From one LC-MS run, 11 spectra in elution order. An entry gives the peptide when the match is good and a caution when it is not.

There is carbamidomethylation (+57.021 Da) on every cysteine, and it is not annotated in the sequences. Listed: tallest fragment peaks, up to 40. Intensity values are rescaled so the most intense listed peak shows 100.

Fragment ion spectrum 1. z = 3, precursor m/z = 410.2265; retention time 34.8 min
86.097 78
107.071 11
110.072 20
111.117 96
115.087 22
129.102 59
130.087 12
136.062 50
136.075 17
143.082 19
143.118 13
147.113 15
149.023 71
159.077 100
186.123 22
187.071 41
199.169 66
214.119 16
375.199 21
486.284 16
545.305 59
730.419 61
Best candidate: DAAAAVGKAVAER, highly likely, 90%
Error: +0.4 ppm | Measured neutral mass: 1227.658 Da
Fragment assignments:
86.097 78 ?
107.071 11 ?
110.072 20 ?
111.117 96 ?
115.087 22 ?
129.102 59 ?
130.087 12 ?
136.062 50 ?
136.075 17 ?
143.082 19 ?
143.118 13 ?
147.113 15 ?
149.023 71 ?
159.077 100 a2
186.123 22 ?
187.071 41 b2
199.169 66 ?
214.119 16 int(AAA)
375.199 21 y3
486.284 16 y10²⁺
545.305 59 y5
730.419 61 y7

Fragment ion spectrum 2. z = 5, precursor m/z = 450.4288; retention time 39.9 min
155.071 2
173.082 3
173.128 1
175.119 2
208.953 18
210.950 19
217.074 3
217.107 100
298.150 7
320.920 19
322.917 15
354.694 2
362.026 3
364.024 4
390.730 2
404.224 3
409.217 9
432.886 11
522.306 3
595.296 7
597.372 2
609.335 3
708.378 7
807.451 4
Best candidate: SHRVDLVICGNHNHSLFSR, highly likely, 90%
Error: -0.1 ppm | Measured neutral mass: 2247.108 Da
Fragment assignments:
155.071 2 ?
173.082 3 ?
173.128 1 ?
175.119 2 y1
208.953 18 ?
210.950 19 ?
217.074 3 ?
217.107 100 ?
298.150 7 b5²⁺
320.920 19 ?
322.917 15 ?
354.694 2 b6²⁺
362.026 3 ?
364.024 4 ?
390.730 2 ?
404.224 3 b7²⁺
409.217 9 y3
432.886 11 ?
522.306 3 y4
595.296 7 b5
597.372 2 ?
609.335 3 y5
708.378 7 b6
807.451 4 b7

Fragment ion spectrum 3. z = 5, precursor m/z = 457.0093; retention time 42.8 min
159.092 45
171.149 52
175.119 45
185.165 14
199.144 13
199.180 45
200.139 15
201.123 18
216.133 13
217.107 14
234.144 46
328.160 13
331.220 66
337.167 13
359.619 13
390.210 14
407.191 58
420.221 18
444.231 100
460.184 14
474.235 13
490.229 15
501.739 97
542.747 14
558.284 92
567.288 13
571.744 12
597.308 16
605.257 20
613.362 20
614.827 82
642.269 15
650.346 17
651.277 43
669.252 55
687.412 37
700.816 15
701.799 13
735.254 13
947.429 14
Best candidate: KYDM(ox)DLVVCGHHQDFWSK, almost certain, 99%
Error: +0.4 ppm | Measured neutral mass: 2280.010 Da
Fragment assignments:
159.092 45 imm. W
171.149 52 ?
175.119 45 ?
185.165 14 ?
199.144 13 ?
199.180 45 ?
200.139 15 ?
201.123 18 ?
216.133 13 y2-H2O
217.107 14 ?
234.144 46 y2
328.160 13 ?
331.220 66 ?
337.167 13 ?
359.619 13 ?
390.210 14 ?
407.191 58 b3
420.221 18 y3
444.231 100 ?
460.184 14 ?
474.235 13 ?
490.229 15 b4-CH4SO
501.739 97 ?
542.747 14 y8²⁺
558.284 92 ?
567.288 13 y4
571.744 12 ?
597.308 16 ?
605.257 20 b5-CH4SO
613.362 20 ?
614.827 82 ?
642.269 15 y10-H2O²⁺
650.346 17 ?
651.277 43 y10²⁺
669.252 55 b5
687.412 37 ?
700.816 15 y11²⁺
701.799 13 ?
735.254 13 ?
947.429 14 y7

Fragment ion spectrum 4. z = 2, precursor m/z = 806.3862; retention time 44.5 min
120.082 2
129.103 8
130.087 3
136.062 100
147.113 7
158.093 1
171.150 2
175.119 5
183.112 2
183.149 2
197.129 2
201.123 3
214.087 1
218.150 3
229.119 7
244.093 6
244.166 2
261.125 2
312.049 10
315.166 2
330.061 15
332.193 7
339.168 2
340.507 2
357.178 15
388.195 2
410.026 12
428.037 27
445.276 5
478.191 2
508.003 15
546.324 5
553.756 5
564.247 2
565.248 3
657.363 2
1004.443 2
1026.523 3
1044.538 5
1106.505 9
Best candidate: IDQLS(ph)SDVQTLNAK, about even, 50%; alternatively IDQLSS(ph)DVQTLNAK, about even, 45%
Measured neutral mass: 1610.758 Da
Fragment assignments (top candidate):
120.082 2 ?
129.103 8 y1-H2O
130.087 3 y1-NH3
136.062 100 ?
147.113 7 y1
158.093 1 ?
171.150 2 ?
175.119 5 ?
183.112 2 ?
183.149 2 ?
197.129 2 ?
201.123 3 a2
214.087 1 ?
218.150 3 y2
229.119 7 b2
244.093 6 ?
244.166 2 ?
261.125 2 ?
312.049 10 ?
315.166 2 y3-NH3
330.061 15 ?
332.193 7 y3
339.168 2 b3-H2O
340.507 2 ?
357.178 15 b3
388.195 2 ?
410.026 12 ?
428.037 27 ?
445.276 5 y4
478.191 2 ?
508.003 15 ?
546.324 5 y5
553.756 5 ?
564.247 2 ?
565.248 3 ?
657.363 2 y6-NH3
1004.443 2 ?
1026.523 3 ?
1044.538 5 y10-H3PO4
1106.505 9 ?

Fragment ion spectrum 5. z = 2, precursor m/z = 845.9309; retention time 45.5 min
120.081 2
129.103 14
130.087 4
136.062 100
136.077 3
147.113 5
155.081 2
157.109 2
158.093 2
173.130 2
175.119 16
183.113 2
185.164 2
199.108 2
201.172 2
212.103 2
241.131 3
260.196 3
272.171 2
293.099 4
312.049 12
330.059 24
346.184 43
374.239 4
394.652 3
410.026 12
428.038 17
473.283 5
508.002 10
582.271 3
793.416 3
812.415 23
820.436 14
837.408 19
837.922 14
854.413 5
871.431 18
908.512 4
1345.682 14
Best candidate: RELGSVNDFIVDGNR, about even, 60%; alternatively something unlisted, about even, 40%
Measured neutral mass: 1689.847 Da
Fragment assignments:
120.081 2 imm. F
129.103 14 ?
130.087 4 ?
136.062 100 ?
136.077 3 ?
147.113 5 ?
155.081 2 ?
157.109 2 y1-H2O
158.093 2 y1-NH3
173.130 2 ?
175.119 16 y1
183.113 2 ?
185.164 2 ?
199.108 2 ?
201.172 2 ?
212.103 2 ?
241.131 3 ?
260.196 3 ?
272.171 2 ?
293.099 4 ?
312.049 12 ?
330.059 24 ?
346.184 43 y3
374.239 4 ?
394.652 3 ?
410.026 12 ?
428.038 17 ?
473.283 5 ?
508.002 10 ?
582.271 3 ?
793.416 3 ?
812.415 23 ?
820.436 14 y7
837.408 19 ?
837.922 14 ?
854.413 5 ?
871.431 18 b8
908.512 4 ?
1345.682 14 b12

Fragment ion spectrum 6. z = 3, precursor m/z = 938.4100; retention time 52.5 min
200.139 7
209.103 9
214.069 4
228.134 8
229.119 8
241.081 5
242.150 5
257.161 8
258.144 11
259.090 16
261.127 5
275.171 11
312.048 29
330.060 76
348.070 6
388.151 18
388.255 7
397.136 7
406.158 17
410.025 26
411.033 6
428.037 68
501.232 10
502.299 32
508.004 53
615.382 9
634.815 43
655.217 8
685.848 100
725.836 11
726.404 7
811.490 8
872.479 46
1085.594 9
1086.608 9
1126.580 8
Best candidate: EEFLANNPDSDEES(ph)ANVEQLNIQK, about even, 60%; alternatively EEFLANNPDS(ph)DEESANVEQLNIQK, less likely, 25%
Measured neutral mass: 2812.208 Da
Fragment assignments (top candidate):
200.139 7 ?
209.103 9 ?
214.069 4 ?
228.134 8 ?
229.119 8 ?
241.081 5 b2-H2O
242.150 5 ?
257.161 8 y2-H2O
258.144 11 y2-NH3
259.090 16 b2
261.127 5 ?
275.171 11 y2
312.048 29 ?
330.060 76 ?
348.070 6 ?
388.151 18 b3-H2O
388.255 7 y3
397.136 7 ?
406.158 17 b3
410.025 26 ?
411.033 6 ?
428.037 68 ?
501.232 10 b4-H2O
502.299 32 y4
508.004 53 ?
615.382 9 y5
634.815 43 ?
655.217 8 ?
685.848 100 ?
725.836 11 ?
726.404 7 y6-NH3
811.490 8 ?
872.479 46 y7
1085.594 9 y9
1086.608 9 ?
1126.580 8 ?

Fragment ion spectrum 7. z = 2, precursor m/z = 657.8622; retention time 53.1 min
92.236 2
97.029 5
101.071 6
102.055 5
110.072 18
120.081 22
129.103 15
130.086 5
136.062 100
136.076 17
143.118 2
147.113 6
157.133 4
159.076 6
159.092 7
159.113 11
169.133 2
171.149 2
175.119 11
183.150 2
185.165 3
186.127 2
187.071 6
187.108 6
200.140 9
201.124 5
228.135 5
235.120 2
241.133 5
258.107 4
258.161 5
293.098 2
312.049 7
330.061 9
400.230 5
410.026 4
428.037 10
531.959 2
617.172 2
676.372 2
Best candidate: SVNPLQYLPQR, highly likely, 90%
Error: +0.5 ppm | Measured neutral mass: 1313.710 Da
Fragment assignments:
92.236 2 ?
97.029 5 ?
101.071 6 imm. Q
102.055 5 ?
110.072 18 ?
120.081 22 ?
129.103 15 ?
130.086 5 ?
136.062 100 ?
136.076 17 imm. Y
143.118 2 ?
147.113 6 ?
157.133 4 ?
159.076 6 ?
159.092 7 ?
159.113 11 a2
169.133 2 ?
171.149 2 ?
175.119 11 y1
183.150 2 ?
185.165 3 ?
186.127 2 ?
187.071 6 ?
187.108 6 b2
200.140 9 ?
201.124 5 ?
228.135 5 ?
235.120 2 ?
241.133 5 ?
258.107 4 ?
258.161 5 ?
293.098 2 ?
312.049 7 ?
330.061 9 ?
400.230 5 y3
410.026 4 ?
428.037 10 ?
531.959 2 ?
617.172 2 ?
676.372 2 y5

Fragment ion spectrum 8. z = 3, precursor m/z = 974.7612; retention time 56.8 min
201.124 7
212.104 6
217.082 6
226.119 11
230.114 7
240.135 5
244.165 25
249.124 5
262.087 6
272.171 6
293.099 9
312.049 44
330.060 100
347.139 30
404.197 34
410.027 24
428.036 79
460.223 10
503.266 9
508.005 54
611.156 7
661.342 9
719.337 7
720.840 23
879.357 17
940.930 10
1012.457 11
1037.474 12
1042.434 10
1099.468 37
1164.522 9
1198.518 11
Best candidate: M(ox)AQLNGQNGVWTCTFVGYCSEVCPK, highly likely, 90%
Error: +0.4 ppm | Measured neutral mass: 2921.262 Da
Fragment assignments:
201.124 7 ?
212.104 6 ?
217.082 6 ?
226.119 11 ?
230.114 7 ?
240.135 5 ?
244.165 25 y2
249.124 5 ?
262.087 6 ?
272.171 6 ?
293.099 9 ?
312.049 44 ?
330.060 100 ?
347.139 30 b3
404.197 34 y3
410.027 24 ?
428.036 79 ?
460.223 10 b4
503.266 9 y4
508.005 54 ?
611.156 7 ?
661.342 9 ?
719.337 7 y6
720.840 23 ?
879.357 17 y7
940.930 10 ?
1012.457 11 b10-NH3
1037.474 12 ?
1042.434 10 y8
1099.468 37 y9
1164.522 9 ?
1198.518 11 y10

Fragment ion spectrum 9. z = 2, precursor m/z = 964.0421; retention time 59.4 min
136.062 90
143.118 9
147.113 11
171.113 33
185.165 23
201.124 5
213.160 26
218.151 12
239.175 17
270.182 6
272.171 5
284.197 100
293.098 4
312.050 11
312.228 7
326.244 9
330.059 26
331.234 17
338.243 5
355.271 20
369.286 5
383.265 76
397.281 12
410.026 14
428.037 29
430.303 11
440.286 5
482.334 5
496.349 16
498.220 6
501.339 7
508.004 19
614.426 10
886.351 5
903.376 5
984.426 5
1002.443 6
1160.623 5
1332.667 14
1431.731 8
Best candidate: AVIVIVGDSTNEDLAVLAK, almost certain, 99%
Error: +1.2 ppm | Measured neutral mass: 1926.070 Da
Fragment assignments:
136.062 90 ?
143.118 9 a2
147.113 11 y1
171.113 33 b2
185.165 23 int(VI-CO)
201.124 5 y2-NH3
213.160 26 int(VI)
218.151 12 y2
239.175 17 ?
270.182 6 int(IVG)
272.171 5 ?
284.197 100 b3
293.098 4 ?
312.050 11 ?
312.228 7 int(VIV)
326.244 9 int(IVI)
330.059 26 ?
331.234 17 y3
338.243 5 ?
355.271 20 a4
369.286 5 ?
383.265 76 b4
397.281 12 int(LAVL)
410.026 14 ?
428.037 29 ?
430.303 11 y4
440.286 5 ?
482.334 5 ?
496.349 16 b5
498.220 6 ?
501.339 7 y5
508.004 19 ?
614.426 10 y6
886.351 5 ?
903.376 5 ?
984.426 5 ?
1002.443 6 ?
1160.623 5 y11
1332.667 14 y13
1431.731 8 y14

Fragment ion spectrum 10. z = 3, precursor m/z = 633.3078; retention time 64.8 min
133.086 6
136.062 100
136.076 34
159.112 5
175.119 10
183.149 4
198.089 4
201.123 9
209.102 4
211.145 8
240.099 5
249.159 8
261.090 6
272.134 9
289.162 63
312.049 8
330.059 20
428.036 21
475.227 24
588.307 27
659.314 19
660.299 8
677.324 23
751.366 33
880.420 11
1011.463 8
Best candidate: QQSVYAPLMEYIADNR, almost certain, 99%
Error: -1.3 ppm | Measured neutral mass: 1896.902 Da
Fragment assignments:
133.086 6 ?
136.062 100 ?
136.076 34 imm. Y
159.112 5 ?
175.119 10 y1
183.149 4 int(PL-CO)
198.089 4 ?
201.123 9 ?
209.102 4 ?
211.145 8 int(PL)
240.099 5 b2-NH3
249.159 8 ?
261.090 6 int(ME)
272.134 9 y2-NH3
289.162 63 y2
312.049 8 ?
330.059 20 ?
428.036 21 ?
475.227 24 y4
588.307 27 y5
659.314 19 b6-H2O
660.299 8 b6-NH3
677.324 23 b6
751.366 33 y6
880.420 11 y7
1011.463 8 y8

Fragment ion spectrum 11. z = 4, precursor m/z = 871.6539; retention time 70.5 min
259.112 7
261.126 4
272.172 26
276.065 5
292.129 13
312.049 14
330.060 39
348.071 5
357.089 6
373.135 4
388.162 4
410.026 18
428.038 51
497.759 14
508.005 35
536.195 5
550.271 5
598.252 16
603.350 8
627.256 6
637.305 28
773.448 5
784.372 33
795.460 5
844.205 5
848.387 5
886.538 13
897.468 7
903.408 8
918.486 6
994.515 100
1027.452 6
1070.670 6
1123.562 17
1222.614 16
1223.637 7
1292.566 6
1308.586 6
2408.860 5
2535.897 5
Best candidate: (ac)-M(ox)KYDTSELCDIYQEDVNVVEPLFSNFGGR, highly likely, 85%; alternatively something unlisted, less likely, 15%
Error: +6.3 ppm | Measured neutral mass: 3482.586 Da
Fragment assignments:
259.112 7 ?
261.126 4 ?
272.172 26 ?
276.065 5 ?
292.129 13 ?
312.049 14 ?
330.060 39 ?
348.071 5 ?
357.089 6 ?
373.135 4 int(QED)
388.162 4 ?
410.026 18 ?
428.038 51 ?
497.759 14 y9²⁺
508.005 35 ?
536.195 5 int(YQED)
550.271 5 y5
598.252 16 ?
603.350 8 ?
627.256 6 ?
637.305 28 y6
773.448 5 ?
784.372 33 y7
795.460 5 ?
844.205 5 ?
848.387 5 ?
886.538 13 ?
897.468 7 y8
903.408 8 ?
918.486 6 ?
994.515 100 y9
1027.452 6 ?
1070.670 6 ?
1123.562 17 y10
1222.614 16 y11
1223.637 7 ?
1292.566 6 ?
1308.586 6 ?
2408.860 5 ?
2535.897 5 ?

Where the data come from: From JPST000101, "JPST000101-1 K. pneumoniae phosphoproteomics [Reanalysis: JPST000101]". The sample was obtained from Klebsiella pneumoniae. Phosphoproteomics of bacteria using a phosphopeptide enrichment protocol designed to identify over 1000 phosphopeptides from a single bacterial sample, used to define serine/threonine phosphorylation motifs. Sample details: extract: phosphopeptide enrichment. Peptides were produced with trypsin as the protease. The spectra were recorded on TripleTOF 5600.